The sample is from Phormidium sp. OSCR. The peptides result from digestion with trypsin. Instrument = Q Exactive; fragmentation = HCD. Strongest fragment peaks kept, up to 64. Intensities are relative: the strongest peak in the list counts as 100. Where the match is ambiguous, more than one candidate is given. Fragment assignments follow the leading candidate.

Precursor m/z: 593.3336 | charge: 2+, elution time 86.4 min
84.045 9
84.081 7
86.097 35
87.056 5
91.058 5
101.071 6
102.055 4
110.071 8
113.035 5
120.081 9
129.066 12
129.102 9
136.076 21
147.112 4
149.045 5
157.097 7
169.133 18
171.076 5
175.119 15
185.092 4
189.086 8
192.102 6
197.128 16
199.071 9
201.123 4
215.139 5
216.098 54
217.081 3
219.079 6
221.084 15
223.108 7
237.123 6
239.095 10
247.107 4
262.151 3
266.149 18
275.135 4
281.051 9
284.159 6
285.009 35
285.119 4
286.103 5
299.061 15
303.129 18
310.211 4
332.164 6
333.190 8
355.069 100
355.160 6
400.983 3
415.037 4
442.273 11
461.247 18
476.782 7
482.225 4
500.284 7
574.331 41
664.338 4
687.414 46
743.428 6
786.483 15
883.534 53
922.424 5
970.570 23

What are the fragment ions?
m/z 175.119: y(1)+ +R
m/z 262.151: y(2)+ +S
m/z 333.190: y(3)+ +A
m/z 461.247: y(4)+ +Q
m/z 574.331: y(5)+ +L
m/z 687.414: y(6)+ +I
m/z 786.483: y(7)+ +V
m/z 883.534: y(8)+ +P
m/z 442.273: y(8)++
m/z 970.570: y(9)+ +S
m/z 216.098: b(2)+ +TN
m/z 303.129: b(3)+ +S
m/z 476.782: y(9)-H2O++
m/z 199.071: b(2)-NH3+
m/z 285.119: b(3)-H2O+
m/z 286.103: b(3)-NH3+
m/z 482.225: b(5)-NH3+
m/z 275.135: a(3)+
m/z 157.097: internal SP-CO
m/z 169.133: internal PV-CO
m/z 185.092: internal SP
m/z 197.128: internal PV
m/z 266.149: internal SPV-H2O
m/z 284.159: internal SPV
m/z 310.211: internal PVI
m/z 84.045: immonium Q-NH3
m/z 86.097: immonium L/I
m/z 87.056: immonium N
m/z 101.071: immonium Q

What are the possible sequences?
* TNSPVILQASR	firm

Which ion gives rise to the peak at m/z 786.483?
The peak at m/z 786.483 belongs to y(7)+, i.e. the last 7 residues (VILQASR), charge 1+.

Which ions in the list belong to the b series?
b2 and b3.